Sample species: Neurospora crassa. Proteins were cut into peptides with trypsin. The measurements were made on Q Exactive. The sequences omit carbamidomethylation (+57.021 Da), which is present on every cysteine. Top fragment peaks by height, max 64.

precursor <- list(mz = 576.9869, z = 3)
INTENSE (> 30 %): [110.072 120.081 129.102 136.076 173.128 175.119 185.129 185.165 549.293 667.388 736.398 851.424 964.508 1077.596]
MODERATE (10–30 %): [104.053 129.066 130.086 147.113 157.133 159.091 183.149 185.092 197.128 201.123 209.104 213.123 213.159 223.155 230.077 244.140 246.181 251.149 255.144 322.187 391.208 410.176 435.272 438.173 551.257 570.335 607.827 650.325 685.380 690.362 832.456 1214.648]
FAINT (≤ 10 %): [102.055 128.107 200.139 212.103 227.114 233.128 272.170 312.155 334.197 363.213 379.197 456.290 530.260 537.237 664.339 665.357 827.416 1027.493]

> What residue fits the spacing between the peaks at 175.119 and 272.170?
Observed 97.051, residue mass 97.053, matched to proline (P).

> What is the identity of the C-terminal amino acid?
It is arginine (R).

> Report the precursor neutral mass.
Computed: 1727.939 Da. Method: (m/z − 1.00728) × 3.

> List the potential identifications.
* KAGIDTVFVMPNLAPR: 99%

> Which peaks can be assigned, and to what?
imm. M	104.053
b3-H2O^2+	120.081
y1	175.119
b2	200.139
y2-NH3	255.144
y2	272.170
y6^2+	334.197
y7-NH3^2+	391.208
y4	456.290
y5	570.335
y6	667.388
b7	685.380
b8	832.456

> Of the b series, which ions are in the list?
b2, b7 and b8.

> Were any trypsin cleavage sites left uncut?
Cleavage was missed after K1, for a total of 1.

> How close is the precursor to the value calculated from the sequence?
m/z calculated: 576.9870. Resulting error: -0.2 ppm.